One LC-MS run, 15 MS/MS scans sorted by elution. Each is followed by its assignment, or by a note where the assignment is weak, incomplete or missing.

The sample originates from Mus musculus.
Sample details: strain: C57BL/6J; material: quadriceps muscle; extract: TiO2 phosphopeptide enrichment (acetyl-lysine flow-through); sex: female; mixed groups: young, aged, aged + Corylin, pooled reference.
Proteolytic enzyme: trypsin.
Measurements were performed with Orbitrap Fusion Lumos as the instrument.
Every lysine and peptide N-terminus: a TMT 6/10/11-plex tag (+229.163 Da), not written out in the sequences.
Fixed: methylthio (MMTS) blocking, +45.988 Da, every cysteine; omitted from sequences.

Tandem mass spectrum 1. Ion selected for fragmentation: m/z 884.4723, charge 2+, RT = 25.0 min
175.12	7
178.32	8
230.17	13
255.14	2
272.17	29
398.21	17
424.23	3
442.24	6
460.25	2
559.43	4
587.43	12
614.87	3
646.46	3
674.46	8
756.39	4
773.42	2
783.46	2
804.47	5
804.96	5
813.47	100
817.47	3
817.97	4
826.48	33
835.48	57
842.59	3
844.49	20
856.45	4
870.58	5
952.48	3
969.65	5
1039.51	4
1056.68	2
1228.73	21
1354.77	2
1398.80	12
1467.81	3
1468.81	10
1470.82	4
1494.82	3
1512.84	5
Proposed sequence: KSPVVSGDTS(ph)PR
Estimated probability: 95%
PTMs: phosphorylation on S10 | Elemental formula: C67[13C]8H129N18[15N]2O26P | Monoisotopic mass: 1766.9334 Da | Precursor error: -1.9 ppm | Cleavages seen: 8 of 11 | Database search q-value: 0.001 | Taxon: Mus musculus | Measured neutral mass: 1766.930 Da | Peptide ends: one end was not made by the enzyme
Annotated peaks: 175.12: y1, 230.17: tag ion, 255.14: y2-NH3, 272.17: y2, 442.24: y4-H3PO4, 559.43: a1, 587.43: b1, 614.87: b8 2+, 646.46: a2, 674.46: b2, 835.48: prec-H3PO4 2+, 842.59: a4, 870.58: b4, 969.65: b5, 1056.68: b6, 1228.73: b8, 1398.80: b10-H3PO4

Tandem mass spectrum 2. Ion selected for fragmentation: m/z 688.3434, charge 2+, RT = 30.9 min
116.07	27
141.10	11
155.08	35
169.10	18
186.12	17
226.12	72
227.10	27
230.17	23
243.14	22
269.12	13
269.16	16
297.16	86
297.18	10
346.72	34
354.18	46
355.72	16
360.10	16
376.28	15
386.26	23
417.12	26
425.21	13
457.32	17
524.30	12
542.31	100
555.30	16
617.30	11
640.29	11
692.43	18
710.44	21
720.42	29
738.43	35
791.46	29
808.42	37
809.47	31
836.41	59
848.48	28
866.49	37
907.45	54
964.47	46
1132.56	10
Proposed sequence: GVSS(ph)PVAGPAQP
Estimated probability: 85%
Runners-up: GVS(ph)SPVAGPAQP (confidence 10%)
The site of the modification is ambiguous.
PTMs: phosphorylation on S4 | Elemental formula: C54[13C]4H96N14[15N]O21P | Monoisotopic mass: 1374.6747 Da | Precursor error: -1.8 ppm | Cleavages seen: 7 of 11 | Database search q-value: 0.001 | Taxon: Mus musculus | Measured neutral mass: 1374.672 Da | Peptide ends: one end was not made by the enzyme
Annotated peaks under the best match: 116.07: y1, 226.12: y2-H2O, 227.10: y2-NH3, 230.17: tag ion, 297.16: y3-H2O, 354.18: int GPAQ, 386.26: b2, 542.31: b4-H3PO4, 640.29: b4, 738.43: b6-H3PO4, 808.42: a6, 809.47: b7-H3PO4, 836.41: b6, 866.49: b8-H3PO4, 907.45: b7, 964.47: b8, 1132.56: b10

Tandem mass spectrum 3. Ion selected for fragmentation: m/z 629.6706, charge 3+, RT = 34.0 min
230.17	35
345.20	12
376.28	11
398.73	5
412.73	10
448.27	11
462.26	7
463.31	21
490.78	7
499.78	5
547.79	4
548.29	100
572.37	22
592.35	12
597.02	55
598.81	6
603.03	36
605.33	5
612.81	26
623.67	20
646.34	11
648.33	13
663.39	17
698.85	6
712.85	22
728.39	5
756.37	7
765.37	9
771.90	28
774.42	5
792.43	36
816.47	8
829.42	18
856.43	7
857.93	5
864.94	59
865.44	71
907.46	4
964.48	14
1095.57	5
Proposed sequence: TLGGDGHR(cit)AEEASK
Estimated probability: 30%
Measured neutral mass: 1885.990 Da
Annotated peaks: 230.17: tag ion, 376.28: y1, 463.31: y2, 548.29: b9 2+, 598.81: y9-H2O 2+, 612.81: b10 2+, 623.67: prec-H2O 3+, 663.39: y4, 712.85: b12 2+, 756.37: b13 2+, 774.42: y5-H2O, 792.43: y5, 1095.57: b9

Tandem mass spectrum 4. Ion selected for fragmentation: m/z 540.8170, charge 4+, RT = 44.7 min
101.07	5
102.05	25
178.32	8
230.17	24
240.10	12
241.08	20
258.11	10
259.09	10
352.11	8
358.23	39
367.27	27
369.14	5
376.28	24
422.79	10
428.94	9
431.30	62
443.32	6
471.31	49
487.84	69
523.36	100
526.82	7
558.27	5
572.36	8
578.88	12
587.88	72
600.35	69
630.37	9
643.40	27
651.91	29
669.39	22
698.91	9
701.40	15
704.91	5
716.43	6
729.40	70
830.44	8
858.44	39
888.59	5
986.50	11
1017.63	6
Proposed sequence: QLEEEQQ(deam)ALQKK
Estimated probability: 98%
PTMs: deamidation on Q7 | Elemental formula: C86[13C]12H165N20[15N]3O30 | Monoisotopic mass: 2159.2406 Da | Precursor error: -0.8 ppm | Cleavages seen: 11 of 11 | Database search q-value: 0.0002 | Taxon: Mus musculus | Measured neutral mass: 2159.239 Da
Annotated peaks: 101.07: imm Q, 102.05: imm E, 230.17: tag ion, 240.10: int EQ-H2O, 241.08: int EE-H2O, 258.11: int EQ, 259.09: int EE, 358.23: b1, 367.27: y2 2+, 376.28: y1, 422.79: y3-NH3 2+, 431.30: y3 2+, 443.32: a2, 471.31: b2, 487.84: y4 2+, 523.36: y5 2+, 572.36: a3, 587.88: y6 2+, 600.35: b3, 643.40: y7-NH3 2+, 651.91: y7 2+, 701.40: a4, 716.43: y8 2+, 729.40: b4, 830.44: a5, 858.44: b5, 986.50: b6

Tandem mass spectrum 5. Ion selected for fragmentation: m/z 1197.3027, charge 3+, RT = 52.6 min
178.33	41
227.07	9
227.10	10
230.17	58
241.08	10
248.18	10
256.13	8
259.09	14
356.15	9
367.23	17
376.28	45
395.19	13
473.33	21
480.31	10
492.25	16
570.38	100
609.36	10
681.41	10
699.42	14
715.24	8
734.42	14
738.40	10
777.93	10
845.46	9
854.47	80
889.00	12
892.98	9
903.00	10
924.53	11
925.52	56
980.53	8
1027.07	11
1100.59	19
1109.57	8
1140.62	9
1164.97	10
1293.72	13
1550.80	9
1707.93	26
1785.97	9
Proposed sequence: HLEELEEKSAT(ph)PPPAEPASLPQEPPK at M+1
Estimated probability: 85%
Runners-up: HLEELEEKS(ph)ATPPPAEPASLPQEPPK at M+1 (confidence 10%)
The site of the modification is ambiguous.
PTMs: phosphorylation on T11 | Elemental formula: C149[13C]12H258N34[15N]3O52P | Monoisotopic mass: 3587.8733 Da | Cleavages seen: 11 of 25 | Taxon: Mus musculus | Measured neutral mass: 3588.886 Da (M+1 peak)
Annotated peaks under the best match: 227.10: int EP, 230.17: tag ion, 241.08: int EE-H2O, 256.13: int PAS, 259.09: int EE, 367.23: b1, 376.28: y1, 395.19: int PPAE, 473.33: y2, 480.31: b2, 492.25: int PPPAE, 570.38: y3, 609.36: b3, 681.41: y4-H2O, 699.42: y4, 738.40: b4, 854.47: b11-H3PO4 2+, 903.00: b12-H3PO4 2+, 924.53: y6, 980.53: b6, 1109.57: b7, 1707.93: b11-H3PO4

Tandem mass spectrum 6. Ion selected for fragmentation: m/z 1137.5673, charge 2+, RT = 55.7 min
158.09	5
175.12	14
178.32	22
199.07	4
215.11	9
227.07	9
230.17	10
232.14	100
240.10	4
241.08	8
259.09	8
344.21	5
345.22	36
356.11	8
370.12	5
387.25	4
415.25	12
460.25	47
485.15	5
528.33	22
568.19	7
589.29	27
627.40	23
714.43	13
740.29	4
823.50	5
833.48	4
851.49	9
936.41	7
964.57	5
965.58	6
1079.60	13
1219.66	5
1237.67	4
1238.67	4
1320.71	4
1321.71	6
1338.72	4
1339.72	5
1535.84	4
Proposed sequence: NALVSHLDGTTPVCEDIGR at M+2
Estimated probability: 99%
PTMs: only the fixed ones | Elemental formula: C92[13C]4H159N26[15N]O32S2 | Monoisotopic mass: 2271.1190 Da | Cleavages seen: 15 of 18 | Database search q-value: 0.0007 | Taxon: Mus musculus | Measured neutral mass: 2273.120 Da (M+2 peak)
Annotated peaks: 158.09: y1-NH3, 175.12: y1, 215.11: y2-NH3, 230.17: tag ion, 232.14: y2, 344.21: b1, 345.22: y3, 387.25: a2, 415.25: b2, 460.25: y4, 528.33: b3, 589.29: y5, 627.40: b4, 714.43: b5, 823.50: a6, 833.48: b6-H2O, 851.49: b6, 964.57: b7, 965.58: b7 isotope, 1079.60: b8, 1219.66: b10-H2O, 1237.67: b10, 1238.67: b10 isotope, 1320.71: b11-H2O, 1321.71: b11-H2O isotope, 1338.72: b11, 1339.72: b11 isotope

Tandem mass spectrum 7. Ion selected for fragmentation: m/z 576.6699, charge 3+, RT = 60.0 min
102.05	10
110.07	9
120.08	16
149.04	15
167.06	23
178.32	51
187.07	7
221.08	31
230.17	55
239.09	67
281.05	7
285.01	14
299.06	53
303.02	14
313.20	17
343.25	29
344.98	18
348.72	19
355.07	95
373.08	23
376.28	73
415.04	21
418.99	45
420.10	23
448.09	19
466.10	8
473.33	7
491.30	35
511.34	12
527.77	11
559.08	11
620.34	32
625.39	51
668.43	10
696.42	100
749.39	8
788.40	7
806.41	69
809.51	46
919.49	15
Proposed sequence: LPANALLGEEN(deam)K
Estimated probability: 99%
PTMs: deamidation on N11 | Elemental formula: C71[13C]8H132N16[15N]2O24 | Monoisotopic mass: 1726.9871 Da | Precursor error: +0.4 ppm | Cleavages seen: 10 of 11 | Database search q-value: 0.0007 | Taxon: Mus musculus | Measured neutral mass: 1726.988 Da
Annotated peaks: 102.05: imm E, 187.07: int GE, 230.17: tag ion, 343.25: b1, 376.28: y1, 491.30: y2, 511.34: b3, 620.34: y3, 625.39: b4, 668.43: a5, 696.42: b5, 749.39: y4, 788.40: y5-H2O, 806.41: y5, 809.51: b6, 919.49: y6

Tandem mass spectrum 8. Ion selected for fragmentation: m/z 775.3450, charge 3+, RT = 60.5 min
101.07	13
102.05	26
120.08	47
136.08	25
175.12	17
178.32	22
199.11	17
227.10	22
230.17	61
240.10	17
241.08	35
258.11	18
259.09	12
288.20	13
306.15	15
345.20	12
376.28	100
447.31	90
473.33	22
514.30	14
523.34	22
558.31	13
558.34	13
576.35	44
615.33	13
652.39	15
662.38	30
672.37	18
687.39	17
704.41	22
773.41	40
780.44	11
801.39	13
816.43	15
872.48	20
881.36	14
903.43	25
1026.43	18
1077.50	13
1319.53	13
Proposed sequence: N(deam)GQS(ph)TTFECQVTGTPEIR
Estimated probability: 90%
PTMs: deamidation on N1 and phosphorylation on S4 | Elemental formula: C90[13C]4H152N24[15N]O37PS2 | Monoisotopic mass: 2323.0065 Da | Precursor error: +2.9 ppm | Cleavages seen: 7 of 17 | Taxon: Mus musculus | Measured neutral mass: 2323.013 Da
Annotated peaks: 101.07: imm Q, 102.05: imm E, 120.08: imm F, 175.12: y1, 230.17: tag ion, 288.20: y2, 345.20: b1, 514.30: y4, 672.37: y6, 773.41: y7, 801.39: b6-H3PO4, 872.48: y8, 881.36: b6-H2O, 1077.50: b8-H3PO4

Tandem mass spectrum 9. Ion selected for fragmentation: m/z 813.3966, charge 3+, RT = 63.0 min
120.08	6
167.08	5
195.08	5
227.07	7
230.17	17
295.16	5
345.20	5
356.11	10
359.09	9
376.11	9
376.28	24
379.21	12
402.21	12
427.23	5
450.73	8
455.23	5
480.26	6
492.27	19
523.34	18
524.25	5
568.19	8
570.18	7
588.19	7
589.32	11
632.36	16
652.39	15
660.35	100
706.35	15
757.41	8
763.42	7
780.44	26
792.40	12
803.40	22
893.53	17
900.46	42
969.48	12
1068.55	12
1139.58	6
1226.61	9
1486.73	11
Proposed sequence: DFPAPPPYSAVS(ph)PPPEAFSR
Estimated probability: 99%
PTMs: phosphorylation on S12 | Elemental formula: C108[13C]4H162N24[15N]O34P | Monoisotopic mass: 2437.1558 Da | Precursor error: +5.0 ppm | Cleavages seen: 9 of 19 | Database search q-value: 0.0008 | Taxon: Mus musculus | Measured neutral mass: 2437.168 Da | Peptide ends: one end was not made by the enzyme
Annotated peaks: 120.08: imm F, 230.17: tag ion, 345.20: b1, 402.21: y7 2+, 450.73: y8 2+, 455.23: int PPPY, 480.26: y4, 492.27: b2, 589.32: b3, 632.36: a4, 660.35: b4, 706.35: y6, 757.41: b5, 792.40: y15-H3PO4 2+, 803.40: y7, 900.46: y8, 969.48: y9-H3PO4, 1068.55: y10-H3PO4, 1139.58: y11-H3PO4, 1226.61: y12-H3PO4, 1486.73: y14-H3PO4

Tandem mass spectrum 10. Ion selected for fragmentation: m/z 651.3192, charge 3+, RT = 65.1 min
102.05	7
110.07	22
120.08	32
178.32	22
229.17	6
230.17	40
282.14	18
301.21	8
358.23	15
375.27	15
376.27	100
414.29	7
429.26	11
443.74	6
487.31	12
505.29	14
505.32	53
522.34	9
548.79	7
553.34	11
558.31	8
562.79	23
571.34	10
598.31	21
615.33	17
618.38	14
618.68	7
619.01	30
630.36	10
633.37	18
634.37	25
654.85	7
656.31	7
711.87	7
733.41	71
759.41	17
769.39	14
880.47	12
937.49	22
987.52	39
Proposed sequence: QFLDFGSSNACEK at M+2
Estimated probability: 60%
Runners-up: QFLDFGSSN(deam)ACEK at M+1 (confidence 40%)
The 1 Da shift has two readings: isotope or deamidation.
Taxon: Mus musculus | Measured neutral mass: 1950.936 Da (M+2 peak)
Annotated peaks under the best match: 102.05: imm E, 120.08: imm F, 230.17: tag ion, 358.23: b1, 376.27: y1, 487.31: y2-H2O, 505.29: b2, 505.32: y2, 618.38: b3, 733.41: b4, 880.47: b5, 937.49: b6

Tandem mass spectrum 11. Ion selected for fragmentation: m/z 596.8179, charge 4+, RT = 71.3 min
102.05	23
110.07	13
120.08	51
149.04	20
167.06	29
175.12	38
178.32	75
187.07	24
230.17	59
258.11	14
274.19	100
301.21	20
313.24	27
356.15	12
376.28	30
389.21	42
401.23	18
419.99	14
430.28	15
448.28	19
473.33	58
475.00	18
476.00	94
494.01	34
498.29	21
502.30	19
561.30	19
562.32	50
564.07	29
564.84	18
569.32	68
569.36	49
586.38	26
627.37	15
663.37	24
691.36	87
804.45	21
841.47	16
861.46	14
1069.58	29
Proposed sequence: AFNELGEALAECKLDVR at M+2
Estimated probability: 99%
PTMs: only the fixed ones | Elemental formula: C98[13C]8H174N24[15N]2O31S2 | Monoisotopic mass: 2381.2489 Da | Cleavages seen: 11 of 16 | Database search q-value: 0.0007 | Taxon: Mus musculus | Measured neutral mass: 2383.242 Da (M+2 peak)
Annotated peaks: 102.05: imm E, 120.08: imm F, 175.12: y1, 230.17: tag ion, 258.11: int GEA, 274.19: y2, 301.21: b1, 389.21: y3, 430.28: y5 2+, 448.28: b2, 502.30: y4, 562.32: b3, 586.38: int KLD, 663.37: a4, 691.36: b4, 804.45: b5, 861.46: b6

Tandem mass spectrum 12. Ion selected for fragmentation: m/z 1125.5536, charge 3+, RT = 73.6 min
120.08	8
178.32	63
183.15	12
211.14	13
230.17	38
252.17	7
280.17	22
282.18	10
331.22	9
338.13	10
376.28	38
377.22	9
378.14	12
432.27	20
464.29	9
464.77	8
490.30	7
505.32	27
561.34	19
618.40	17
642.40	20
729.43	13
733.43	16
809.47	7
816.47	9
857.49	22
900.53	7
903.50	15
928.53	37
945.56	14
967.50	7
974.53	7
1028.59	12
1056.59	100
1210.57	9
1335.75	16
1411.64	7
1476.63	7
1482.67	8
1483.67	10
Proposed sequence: TTPLSQAQPLS(ph)PLALASNSCASM(ox)DIEK at M+1
Estimated probability: 60%
Runners-up: TTPLSQAQPLS(ph)PLALASN(deam)SCASM(ox)DIEK (confidence 30%)
The 1 Da shift has two readings: isotope or deamidation.
Taxon: Mus musculus | Measured neutral mass: 3373.639 Da (M+1 peak)
Annotated peaks under the best match: 183.15: int PL-CO, 211.14: int PL, 230.17: tag ion, 282.18: int PLA, 331.22: b1, 376.28: y1, 378.14: int PLS(ph), 432.27: b2, 505.32: y2, 618.40: y3, 642.40: b4, 729.43: b5, 733.43: y4, 816.47: y5-CH4SO, 857.49: b6, 900.53: a7, 903.50: y6-CH4SO, 928.53: b7, 967.50: y6, 974.53: y7-CH4SO, 1028.59: a8, 1056.59: b8, 1210.57: y9-CH4SO, 1335.75: b11-H3PO4, 1411.64: y11-CH4SO, 1482.67: y12-CH4SO, 1483.67: y12-CH4SO isotope

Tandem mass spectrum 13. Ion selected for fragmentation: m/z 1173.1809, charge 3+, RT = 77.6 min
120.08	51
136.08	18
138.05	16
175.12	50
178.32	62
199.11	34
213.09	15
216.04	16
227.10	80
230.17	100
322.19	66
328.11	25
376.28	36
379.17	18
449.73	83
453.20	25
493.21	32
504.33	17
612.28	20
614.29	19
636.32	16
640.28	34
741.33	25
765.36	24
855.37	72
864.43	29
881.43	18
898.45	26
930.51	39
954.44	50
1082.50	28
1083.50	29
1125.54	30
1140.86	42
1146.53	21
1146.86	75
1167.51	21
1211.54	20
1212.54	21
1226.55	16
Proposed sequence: CNFTNVQETY(ph)FEVTELTEDQRYEFR at M+1
Estimated probability: 55%
Runners-up: CNFTNVQETYFEVT(ph)ELTEDQRYEFR at M+1 (confidence 20%); CNFTNVQET(ph)YFEVTELTEDQRYEFR at M+1 (confidence 15%)
The site of the modification is ambiguous.
Taxon: Mus musculus | Measured neutral mass: 3516.521 Da (M+1 peak)
Annotated peaks under the best match: 120.08: imm F, 136.08: imm Y, 175.12: y1, 216.04: imm Y(ph), 230.17: tag ion, 322.19: y2, 379.17: b1, 449.73: y6 2+, 493.21: b2, 612.28: a3, 614.29: y4, 640.28: b3, 741.33: b4, 855.37: b5, 881.43: y6-NH3, 898.45: y6, 954.44: b6, 1082.50: b7, 1083.50: b7 isotope, 1211.54: b8, 1212.54: b8 isotope, 1226.55: y9-NH3

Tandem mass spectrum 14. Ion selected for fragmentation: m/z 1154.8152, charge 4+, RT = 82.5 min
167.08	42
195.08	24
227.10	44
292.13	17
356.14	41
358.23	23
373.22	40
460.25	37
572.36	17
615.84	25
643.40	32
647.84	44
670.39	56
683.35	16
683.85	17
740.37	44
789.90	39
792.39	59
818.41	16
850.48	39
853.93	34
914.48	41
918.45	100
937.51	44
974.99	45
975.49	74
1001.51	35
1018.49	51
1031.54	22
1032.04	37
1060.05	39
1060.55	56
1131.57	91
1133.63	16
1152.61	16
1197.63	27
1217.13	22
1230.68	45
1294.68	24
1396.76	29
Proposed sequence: QLTACPELPHNVQEILGLAQPEEPSSPS(ph)PPVSPM(ox)PLSPTR at M+1
Estimated probability: 50%
Runners-up: QLTACPELPHNVQEILGLAQPEEPSS(ph)PSPPVSPM(ox)PLSPTR at M+1 (confidence 35%); QLTACPELPHNVQEILGLAQPEEPS(ph)SPSPPVSPM(ox)PLSPTR at M+1 (confidence 10%)
The site of the modification is ambiguous.
Taxon: Mus musculus | Measured neutral mass: 4615.232 Da (M+1 peak)
Annotated peaks under the best match: 227.10: int PE, 356.14: int PEE, 358.23: b1, 373.22: y3, 460.25: y4, 572.36: b3, 615.84: y12-CH4SO 2+, 643.40: b4, 647.84: y12 2+, 670.39: y6, 683.35: b10 2+, 683.85: b10 2+ isotope, 740.37: b11 2+, 789.90: b12 2+, 792.39: b5, 850.48: y8-CH4SO, 853.93: b13 2+, 914.48: y8, 918.45: b14 2+, 937.51: y9-CH4SO, 974.99: b15 2+, 975.49: b15 2+ isotope, 1001.51: y9, 1018.49: b7, 1031.54: b16 2+, 1032.04: b16 2+ isotope, 1060.05: b17 2+, 1060.55: b17 2+ isotope, 1131.57: b8, 1133.63: y11-CH4SO, 1197.63: y11, 1230.68: y12-CH4SO, 1294.68: y12

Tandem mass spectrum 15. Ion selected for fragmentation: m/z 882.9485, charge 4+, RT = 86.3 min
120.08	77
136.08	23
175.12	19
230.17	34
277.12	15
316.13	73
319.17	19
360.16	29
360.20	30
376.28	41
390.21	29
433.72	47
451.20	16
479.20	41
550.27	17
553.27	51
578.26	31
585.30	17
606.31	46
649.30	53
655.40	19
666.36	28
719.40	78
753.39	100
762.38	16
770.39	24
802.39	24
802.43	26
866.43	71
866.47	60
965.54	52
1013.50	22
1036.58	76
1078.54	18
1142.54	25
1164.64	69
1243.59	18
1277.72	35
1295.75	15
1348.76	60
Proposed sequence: MTQIM(diox)FETFNVPAM(ox)YVAIQAVLSLYASGR
Estimated probability: 45%
Runners-up: M(diox)TQIMFETFNVPAM(ox)YVAIQAVLSLYASGR (confidence 45%)
The site of the modification is ambiguous.
Measured neutral mass: 3527.765 Da
Annotated peaks under the best match: 120.08: imm F, 136.08: imm Y, 175.12: y1, 230.17: tag ion, 277.12: int FE, 316.13: int PAM(ox), 319.17: y3, 390.21: y4, 479.20: int PAM(ox)Y, 553.27: y5, 578.26: int PAM(ox)YV, 649.30: int PAM(ox)YVA, 666.36: y6, 753.39: y7, 866.43: b5, 866.47: y8, 965.54: y9, 1013.50: b6, 1036.58: y10, 1142.54: b7, 1164.64: y11, 1243.59: b8, 1277.72: y12, 1348.76: y13